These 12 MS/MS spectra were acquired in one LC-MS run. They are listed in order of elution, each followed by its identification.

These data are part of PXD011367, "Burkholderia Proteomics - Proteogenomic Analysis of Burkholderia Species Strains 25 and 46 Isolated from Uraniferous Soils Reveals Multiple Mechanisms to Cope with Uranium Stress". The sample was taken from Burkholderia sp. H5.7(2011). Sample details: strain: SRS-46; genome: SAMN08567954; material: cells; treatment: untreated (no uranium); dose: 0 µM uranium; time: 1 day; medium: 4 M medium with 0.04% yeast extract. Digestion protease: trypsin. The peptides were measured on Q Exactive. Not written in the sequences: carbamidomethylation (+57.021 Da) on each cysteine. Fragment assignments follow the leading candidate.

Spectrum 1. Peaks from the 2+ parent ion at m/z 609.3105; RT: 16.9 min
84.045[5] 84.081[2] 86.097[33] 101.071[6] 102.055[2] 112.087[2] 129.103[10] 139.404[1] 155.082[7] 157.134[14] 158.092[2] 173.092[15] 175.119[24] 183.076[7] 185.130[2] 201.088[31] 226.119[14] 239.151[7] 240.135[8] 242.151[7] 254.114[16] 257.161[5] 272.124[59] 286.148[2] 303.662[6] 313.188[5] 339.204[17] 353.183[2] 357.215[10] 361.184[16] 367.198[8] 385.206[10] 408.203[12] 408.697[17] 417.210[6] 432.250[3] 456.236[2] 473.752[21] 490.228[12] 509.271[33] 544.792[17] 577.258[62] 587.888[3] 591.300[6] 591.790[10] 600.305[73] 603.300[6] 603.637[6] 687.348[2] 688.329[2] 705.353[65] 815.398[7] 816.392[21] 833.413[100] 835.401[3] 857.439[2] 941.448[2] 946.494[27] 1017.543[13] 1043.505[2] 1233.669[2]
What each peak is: 84.045 (immonium E-H2O), 84.081 (immonium K-NH3), 86.097 (immonium L/I), 101.071 (immonium Q), 102.055 (a1+), 112.087 (immonium R-NH3), 157.134 (internal-AI-CO), 158.092 (y1-NH3+), 173.092 (a2+), 175.119 (y1+), 183.076 (b2-H2O+), 185.130 (internal-AI), 201.088 (b2+), 242.151 (internal-IQ), 254.114 (b3-H2O+), 257.161 (internal-QK), 272.124 (b3+), 286.148 (y2-H2O+), 313.188 (internal-AIQ), 353.183 (y6++), 357.215 (a4+), 361.184 (y3+), 367.198 (b4-H2O+), 385.206 (b4+), 408.203 (y7-H2O++), 408.697 (y7-NH3++), 417.210 (y7++), 473.752 (y8++), 490.228 (y4+), 509.271 (y9++), 544.792 (y10++), 577.258 (y5+), 600.305 (precursor-H2O++), 687.348 (y6-H2O+), 688.329 (y6-NH3+), 705.353 (y6+), 815.398 (y7-H2O+), 816.392 (y7-NH3+), 833.413 (y7+), 857.439 (b8+), 946.494 (y8+), 1017.543 (y9+), 1043.505 (b10+)
ID: EAAIQKSEGER [almost certain]
Precursor mass error: +1.4 ppm
Matched intensity: 88%
Backbone bonds with an ion: 9 of 10
Residues whose order the peaks leave open: G9-E10

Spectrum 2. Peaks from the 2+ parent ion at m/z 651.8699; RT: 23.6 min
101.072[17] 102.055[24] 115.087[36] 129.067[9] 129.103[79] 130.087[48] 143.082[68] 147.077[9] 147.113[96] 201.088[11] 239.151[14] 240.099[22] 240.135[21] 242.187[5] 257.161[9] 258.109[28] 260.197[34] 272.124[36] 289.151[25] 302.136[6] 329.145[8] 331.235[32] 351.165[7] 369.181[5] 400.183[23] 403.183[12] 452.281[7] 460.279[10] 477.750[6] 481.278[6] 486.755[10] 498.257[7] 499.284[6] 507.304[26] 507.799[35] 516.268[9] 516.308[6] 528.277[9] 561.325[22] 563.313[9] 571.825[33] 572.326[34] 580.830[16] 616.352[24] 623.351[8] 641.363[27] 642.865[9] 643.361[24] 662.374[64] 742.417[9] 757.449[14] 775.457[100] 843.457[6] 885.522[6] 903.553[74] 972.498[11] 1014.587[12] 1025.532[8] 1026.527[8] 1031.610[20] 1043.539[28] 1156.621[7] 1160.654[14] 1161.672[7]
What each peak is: 101.072 (immonium Q), 102.055 (immonium E), 115.087 (a2+), 129.103 (y1-H2O+), 130.087 (y1-NH3+), 143.082 (b2+), 147.113 (y1+), 201.088 (internal-AE), 240.099 (internal-EQ-H2O), 242.187 (y2-H2O+), 257.161 (internal-QK), 258.109 (internal-EQ), 260.197 (y2+), 272.124 (b3+), 302.136 (internal-TEA), 329.145 (internal-AEQ), 331.235 (y3+), 400.183 (b4+), 403.183 (internal-TTEA), 452.281 (y8++), 460.279 (y4+), 477.750 (b9-H2O++), 486.755 (b9++), 507.304 (y9-H2O++), 507.799 (y9-NH3++), 516.308 (y9++), 528.277 (b5+), 561.325 (y5+), 571.825 (y10-H2O++), 572.326 (y10-H2O++ isotope), 580.830 (y10++), 616.352 (y11++), 623.351 (b6-H2O+), 641.363 (b6+), 642.865 (precursor-H2O++), 662.374 (y6+), 742.417 (b7+), 757.449 (y7-H2O+), 775.457 (y7+), 843.457 (b8+), 903.553 (y8+), 972.498 (b9+), 1014.587 (y9-NH3+), 1025.532 (b10-H2O+), 1026.527 (b10-H2O+ isotope), 1031.610 (y9+), 1043.539 (b10+), 1156.621 (b11+), 1160.654 (y10+)
ID: AAEQKLTTEAIK [almost certain]
Precursor mass error: +4.7 ppm
Matched intensity: 88%
Backbone bonds with an ion: 11 of 11
Residues whose order the peaks leave open: none

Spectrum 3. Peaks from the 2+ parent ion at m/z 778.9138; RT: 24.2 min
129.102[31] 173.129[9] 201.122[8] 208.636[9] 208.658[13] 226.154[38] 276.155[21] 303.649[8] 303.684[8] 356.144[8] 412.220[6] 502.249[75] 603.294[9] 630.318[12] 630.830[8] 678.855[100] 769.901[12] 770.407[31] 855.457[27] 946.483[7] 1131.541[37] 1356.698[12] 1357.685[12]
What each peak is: 129.102 (y1-H2O+), 173.129 (a2+), 201.122 (b2+), 226.154 (internal-PK), 276.155 (y2+), 356.144 (internal-PEE), 412.220 (b8-H2O++), 502.249 (y4+), 603.294 (y5+), 630.318 (y11++), 678.855 (y12++), 769.901 (precursor-H2O++), 770.407 (precursor-NH3++), 1131.541 (y10+), 1356.698 (y12+)
ID: VTPKGETQLTPEEK [highly likely]
Precursor mass error: +2.4 ppm
Matched intensity: 82%
Backbone bonds with an ion: 6 of 13
Residues whose order the peaks leave open: V1-T2, G5-L9, P11-E12, E13-K14

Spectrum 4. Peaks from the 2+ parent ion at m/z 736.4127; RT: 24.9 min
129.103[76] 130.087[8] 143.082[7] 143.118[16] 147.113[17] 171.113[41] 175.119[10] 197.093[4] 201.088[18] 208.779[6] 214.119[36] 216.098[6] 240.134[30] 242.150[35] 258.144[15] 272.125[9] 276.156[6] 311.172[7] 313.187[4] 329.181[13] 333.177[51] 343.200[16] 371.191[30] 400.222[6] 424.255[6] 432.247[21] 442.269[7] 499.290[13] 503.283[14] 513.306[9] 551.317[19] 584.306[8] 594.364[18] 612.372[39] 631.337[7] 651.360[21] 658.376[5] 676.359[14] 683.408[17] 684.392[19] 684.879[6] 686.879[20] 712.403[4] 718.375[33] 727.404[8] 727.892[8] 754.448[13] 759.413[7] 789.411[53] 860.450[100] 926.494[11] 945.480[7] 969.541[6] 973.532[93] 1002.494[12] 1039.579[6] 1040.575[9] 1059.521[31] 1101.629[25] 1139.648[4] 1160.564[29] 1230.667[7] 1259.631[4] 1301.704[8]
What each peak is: 129.103 (y1-H2O+), 130.087 (y1-NH3+), 143.082 (internal-AA), 143.118 (a2+), 147.113 (y1+), 171.113 (b2+), 201.088 (internal-AE), 216.098 (internal-SQ), 242.150 (b3+), 258.144 (y2-H2O+), 272.125 (internal-AAE), 276.156 (y2+), 311.172 (internal-AEK-H2O), 329.181 (internal-AEK), 333.177 (y3+), 343.200 (a4+), 371.191 (b4+), 400.222 (internal-AAEK), 432.247 (y4+), 442.269 (internal-AEKL), 499.290 (b5+), 503.283 (y5+), 551.317 (y11++), 594.364 (b6-H2O+), 612.372 (b6+), 631.337 (y6+), 651.360 (y13++), 683.408 (b7+), 686.879 (y14++), 718.375 (y7+), 727.404 (precursor-H2O++), 727.892 (precursor-NH3++), 754.448 (b8+), 789.411 (y8+), 860.450 (y9+), 969.541 (b10+), 973.532 (y10+), 1040.575 (b11+), 1101.629 (y11+), 1139.648 (b12+), 1230.667 (y12+), 1301.704 (y13+)
ID: VAAEKLAASQAVGEK [almost certain]
Precursor mass error: +4.5 ppm
Matched intensity: 78%
Backbone bonds with an ion: 14 of 14
Residues whose order the peaks leave open: none
Likely interfering peptide: VNVTGGGETGQAGAVR (2+), giving 175.119 (y1+), 214.119 (b2+), 313.187 (b3+), 759.413 (y8+), 945.480 (y10+), 1002.494 (y11+), 1059.521 (y12+), 1160.564 (y13+), 1259.631 (y14+)

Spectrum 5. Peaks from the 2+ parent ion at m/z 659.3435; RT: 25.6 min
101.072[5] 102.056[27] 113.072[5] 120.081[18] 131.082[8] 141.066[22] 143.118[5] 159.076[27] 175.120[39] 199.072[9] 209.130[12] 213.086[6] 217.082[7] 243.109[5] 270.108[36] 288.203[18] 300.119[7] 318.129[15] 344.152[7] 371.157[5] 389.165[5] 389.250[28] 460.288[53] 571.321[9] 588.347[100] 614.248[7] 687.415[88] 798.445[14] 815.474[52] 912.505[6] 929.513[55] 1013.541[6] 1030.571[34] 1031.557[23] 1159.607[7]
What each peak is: 101.072 (immonium Q), 102.056 (immonium E), 131.082 (a2+), 141.066 (b2-H2O+), 159.076 (b2+), 175.120 (y1+), 199.072 (internal-SE-H2O), 217.082 (internal-SE), 243.109 (internal-NQ), 270.108 (b3-H2O+), 288.203 (y2+), 300.119 (internal-SET-H2O), 318.129 (internal-SET), 371.157 (b4-H2O+), 389.165 (b4+), 389.250 (y3+), 460.288 (y4+), 571.321 (y5-NH3+), 588.347 (y5+), 614.248 (b6-NH3+), 687.415 (y6+), 798.445 (y7-NH3+), 815.474 (y7+), 929.513 (y8+), 1013.541 (y9-NH3+), 1030.571 (y9+), 1159.607 (y10+)
ID: ASETNQVQATIR [almost certain]
Precursor mass error: +3.0 ppm
Matched intensity: 89%
Backbone bonds with an ion: 10 of 11
Residues whose order the peaks leave open: A1-S2

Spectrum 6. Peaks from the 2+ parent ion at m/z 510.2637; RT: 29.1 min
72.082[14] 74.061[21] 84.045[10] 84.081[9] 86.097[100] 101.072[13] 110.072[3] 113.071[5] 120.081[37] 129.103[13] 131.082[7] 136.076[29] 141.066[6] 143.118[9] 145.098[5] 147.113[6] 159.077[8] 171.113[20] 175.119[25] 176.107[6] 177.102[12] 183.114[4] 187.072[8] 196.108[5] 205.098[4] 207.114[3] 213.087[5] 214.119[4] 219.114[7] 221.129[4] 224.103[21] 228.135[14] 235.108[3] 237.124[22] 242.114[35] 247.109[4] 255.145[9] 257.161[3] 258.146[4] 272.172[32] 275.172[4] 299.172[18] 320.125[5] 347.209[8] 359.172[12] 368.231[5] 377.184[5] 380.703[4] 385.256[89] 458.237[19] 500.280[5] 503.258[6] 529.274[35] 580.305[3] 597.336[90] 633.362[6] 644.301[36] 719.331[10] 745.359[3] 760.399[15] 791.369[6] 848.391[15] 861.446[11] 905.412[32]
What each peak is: 74.061 (immonium T), 86.097 (immonium L/I), 131.082 (a2+), 136.076 (immonium Y), 141.066 (b2-H2O+), 159.077 (b2+), 175.119 (y1+), 213.087 (internal-PD), 242.114 (b3-H2O+), 299.172 (y5++), 368.231 (y3-NH3+), 380.703 (y6++), 385.256 (y3+), 500.280 (y4+), 580.305 (y5-NH3+), 597.336 (y5+), 760.399 (y6+), 861.446 (y7+)
ID: GTTYPDPIR [almost certain]
Precursor mass error: +4.4 ppm
Matched intensity: 48%
Backbone bonds with an ion: 6 of 8
Residues whose order the peaks leave open: G1-T2, P7-I8

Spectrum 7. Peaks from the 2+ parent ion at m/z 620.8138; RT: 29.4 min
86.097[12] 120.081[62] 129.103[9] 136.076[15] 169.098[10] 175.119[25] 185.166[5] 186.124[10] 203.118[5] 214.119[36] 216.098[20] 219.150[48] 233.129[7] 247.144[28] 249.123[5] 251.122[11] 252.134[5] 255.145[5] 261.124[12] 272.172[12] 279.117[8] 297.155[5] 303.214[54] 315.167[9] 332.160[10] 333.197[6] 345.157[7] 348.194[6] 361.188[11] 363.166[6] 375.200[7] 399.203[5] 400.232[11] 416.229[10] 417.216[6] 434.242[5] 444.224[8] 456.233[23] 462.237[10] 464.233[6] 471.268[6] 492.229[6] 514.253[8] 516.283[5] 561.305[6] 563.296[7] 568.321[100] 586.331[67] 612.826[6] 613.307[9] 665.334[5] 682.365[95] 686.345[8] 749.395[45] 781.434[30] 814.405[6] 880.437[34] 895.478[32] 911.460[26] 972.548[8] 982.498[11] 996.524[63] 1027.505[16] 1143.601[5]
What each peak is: 120.081 (immonium F), 136.076 (immonium Y), 169.098 (internal-PA), 175.119 (y1+), 186.124 (a3+), 214.119 (b3+), 219.150 (internal-VF-CO), 233.129 (internal-YP-CO), 247.144 (internal-VF), 251.122 (internal-FM-CO), 261.124 (internal-YP), 279.117 (internal-FM), 303.214 (y2+), 315.167 (internal-ADK), 332.160 (internal-YPA), 361.188 (b4+), 375.200 (y6++), 400.232 (y3-H2O+), 464.233 (a5+), 471.268 (y4-H2O+), 492.229 (b5+), 514.253 (y8++), 568.321 (y5-H2O+), 586.331 (y5+), 749.395 (y6+), 880.437 (y7+), 1027.505 (y8+)
ID: GGVFMYPADKR [almost certain]
Precursor mass error: +4.8 ppm
Matched intensity: 57%
Backbone bonds with an ion: 6 of 10
Source protein: Fructose-1,6-bisphosphatase class 1 (fbp, A0A0J5WML3)
Location: 259-269
Residues whose order the peaks leave open: G1-V3, P7-D9

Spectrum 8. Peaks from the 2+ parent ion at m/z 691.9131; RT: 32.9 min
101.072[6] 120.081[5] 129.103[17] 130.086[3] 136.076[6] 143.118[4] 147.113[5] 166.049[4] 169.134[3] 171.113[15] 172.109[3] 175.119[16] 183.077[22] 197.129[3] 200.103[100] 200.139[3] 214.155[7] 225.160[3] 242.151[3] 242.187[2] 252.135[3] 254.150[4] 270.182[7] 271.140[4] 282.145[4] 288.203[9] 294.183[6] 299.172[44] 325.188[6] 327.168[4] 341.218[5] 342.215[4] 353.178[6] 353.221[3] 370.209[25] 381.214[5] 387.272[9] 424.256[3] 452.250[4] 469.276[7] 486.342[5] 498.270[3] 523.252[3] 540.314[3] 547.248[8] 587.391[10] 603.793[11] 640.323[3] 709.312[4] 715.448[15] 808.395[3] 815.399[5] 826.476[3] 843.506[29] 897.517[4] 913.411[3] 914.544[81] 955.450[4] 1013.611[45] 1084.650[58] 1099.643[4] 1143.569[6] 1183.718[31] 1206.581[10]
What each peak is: 101.072 (immonium Q), 143.118 (internal-VA-CO), 171.113 (internal-VA), 172.109 (a2+), 175.119 (y1+), 183.077 (b2-NH3+), 200.103 (b2+), 242.151 (internal-AVA), 270.182 (internal-VAV), 282.145 (b3-NH3+), 288.203 (y2+), 299.172 (b3+), 341.218 (internal-VAVA), 342.215 (a4+), 353.178 (b4-NH3+), 370.209 (b4+), 387.272 (y3+), 452.250 (b5-NH3+), 469.276 (b5+), 486.342 (y4+), 540.314 (b6+), 587.391 (y5+), 715.448 (y6+), 826.476 (y7-NH3+), 843.506 (y7+), 897.517 (y8-NH3+), 914.544 (y8+), 1013.611 (y9+), 1084.650 (y10+), 1183.718 (y11+)
ID: AQVAVAQQTVVLR [almost certain]
Precursor mass error: +5.4 ppm
Matched intensity: 78%
Backbone bonds with an ion: 11 of 12
Residues whose order the peaks leave open: A1-Q2

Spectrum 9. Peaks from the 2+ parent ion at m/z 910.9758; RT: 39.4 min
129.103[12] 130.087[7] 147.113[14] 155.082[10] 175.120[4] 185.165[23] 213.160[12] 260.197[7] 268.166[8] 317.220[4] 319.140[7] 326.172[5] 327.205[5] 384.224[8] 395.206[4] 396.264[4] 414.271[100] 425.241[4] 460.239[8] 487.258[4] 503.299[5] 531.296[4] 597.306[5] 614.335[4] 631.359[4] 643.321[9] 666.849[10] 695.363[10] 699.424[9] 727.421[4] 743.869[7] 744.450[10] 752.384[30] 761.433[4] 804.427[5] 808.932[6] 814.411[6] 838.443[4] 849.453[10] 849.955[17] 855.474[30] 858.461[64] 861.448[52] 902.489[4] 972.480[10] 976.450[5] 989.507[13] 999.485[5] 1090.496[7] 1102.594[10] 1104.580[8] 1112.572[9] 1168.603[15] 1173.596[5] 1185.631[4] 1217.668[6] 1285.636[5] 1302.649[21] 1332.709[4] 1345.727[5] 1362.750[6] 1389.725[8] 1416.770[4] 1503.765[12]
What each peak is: 175.120 (y1+), 395.206 (y3+), 761.433 (y7+), 1104.580 (y10+), 1217.668 (y11+), 1345.727 (y13+), 1362.750 (b15-CH4SO+), 1416.770 (y14+)
ID: SGLM[Oxidation]AGAITQNPVGIGYR [highly likely]
Precursor mass error: +6.6 ppm
Matched intensity: 6%
Backbone bonds with an ion: 7 of 17
Residues whose order the peaks leave open: S1-M4, G6-A7, T9-N11, P12-I15, G16-Y17

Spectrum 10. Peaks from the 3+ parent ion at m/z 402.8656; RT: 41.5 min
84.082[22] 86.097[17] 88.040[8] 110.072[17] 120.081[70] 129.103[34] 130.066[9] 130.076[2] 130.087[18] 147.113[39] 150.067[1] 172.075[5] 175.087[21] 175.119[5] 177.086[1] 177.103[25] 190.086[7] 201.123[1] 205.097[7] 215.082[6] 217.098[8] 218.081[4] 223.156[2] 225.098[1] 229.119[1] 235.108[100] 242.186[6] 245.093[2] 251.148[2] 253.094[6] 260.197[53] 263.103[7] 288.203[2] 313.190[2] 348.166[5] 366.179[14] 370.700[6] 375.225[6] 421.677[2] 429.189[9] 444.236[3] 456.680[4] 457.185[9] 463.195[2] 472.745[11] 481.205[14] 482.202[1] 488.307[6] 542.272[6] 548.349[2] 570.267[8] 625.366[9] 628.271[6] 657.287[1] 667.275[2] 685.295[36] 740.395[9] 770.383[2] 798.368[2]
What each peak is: 84.082 (immonium K-NH3), 86.097 (immonium L/I), 88.040 (a1+), 110.072 (immonium H), 120.081 (immonium F), 129.103 (y1-H2O+), 130.087 (y1-NH3+), 147.113 (y1+), 177.103 (internal-FG-CO), 201.123 (internal-ID-CO), 205.097 (internal-FG), 225.098 (internal-DH-CO), 229.119 (internal-ID), 235.108 (a2+), 242.186 (y2-H2O+), 245.093 (b2-H2O+), 253.094 (internal-DH), 260.197 (y2+), 263.103 (b2+), 313.190 (y5++), 366.179 (internal-DHI), 370.700 (y6++), 375.225 (y3+), 444.236 (y7++), 457.185 (internal-GFDH), 472.745 (y8++), 481.205 (internal-DHID), 488.307 (y4+), 625.366 (y5+), 740.395 (y6+)
ID: DFGFDHIDIK [almost certain]
Precursor mass error: +2.7 ppm
Matched intensity: 76%
Backbone bonds with an ion: 8 of 9
Residues whose order the peaks leave open: D1-F2

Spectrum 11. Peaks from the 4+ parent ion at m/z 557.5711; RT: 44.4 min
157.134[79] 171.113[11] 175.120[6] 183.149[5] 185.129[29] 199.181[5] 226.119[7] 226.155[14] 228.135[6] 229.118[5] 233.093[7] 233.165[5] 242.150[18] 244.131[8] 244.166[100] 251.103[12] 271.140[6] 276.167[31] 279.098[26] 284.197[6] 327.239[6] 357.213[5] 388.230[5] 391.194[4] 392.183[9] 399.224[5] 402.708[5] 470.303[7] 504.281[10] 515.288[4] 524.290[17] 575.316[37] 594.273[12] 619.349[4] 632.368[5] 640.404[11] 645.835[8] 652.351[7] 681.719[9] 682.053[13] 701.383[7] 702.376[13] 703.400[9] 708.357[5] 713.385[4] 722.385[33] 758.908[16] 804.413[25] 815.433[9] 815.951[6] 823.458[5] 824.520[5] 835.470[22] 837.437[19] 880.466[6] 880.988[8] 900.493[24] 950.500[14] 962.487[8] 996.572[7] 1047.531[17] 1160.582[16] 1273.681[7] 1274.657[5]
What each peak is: 157.134 (a2+), 171.113 (internal-LG), 185.129 (b2+), 226.155 (y2-H2O+), 228.135 (internal-IN), 229.118 (internal-ID), 242.150 (b3+), 244.131 (internal-DK), 244.166 (y2+), 284.197 (internal-LGL), 357.213 (internal-IDK), 399.224 (internal-GLID), 515.288 (y4+), 524.290 (y10++), 645.835 (y12++), 652.351 (y5+), 681.719 (y19+++), 682.053 (y19+++ isotope), 702.376 (y13++), 758.908 (y14++), 824.520 (b8+), 837.437 (y8+), 880.466 (y16++), 950.500 (y9+)
ID: ALGLIDKIINEPLGGAHRDPK [almost certain]
Precursor mass error: +3.1 ppm
Matched intensity: 49%
Backbone bonds with an ion: 12 of 20
Residues whose order the peaks leave open: A1-L2, D6-K7, N10-E11, G14-A16, R18-D19, P20-K21

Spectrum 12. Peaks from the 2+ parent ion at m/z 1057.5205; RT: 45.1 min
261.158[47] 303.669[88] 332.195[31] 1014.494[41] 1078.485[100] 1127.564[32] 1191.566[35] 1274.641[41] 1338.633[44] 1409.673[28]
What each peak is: 261.158 (b2+), 332.195 (b3+), 1014.494 (y11-CH4SO+), 1078.485 (y11+), 1127.564 (y12-CH4SO+), 1191.566 (y12+), 1274.641 (y13-CH4SO+), 1338.633 (y13+), 1409.673 (y14+)
ID: IFAASTNAFINTGDGLGM[Oxidation]AAR [highly likely]
Precursor mass error: +0.1 ppm
Matched intensity: 82%
Backbone bonds with an ion: 6 of 20
Residues whose order the peaks leave open: I1-F2, A4-N7, N11-R21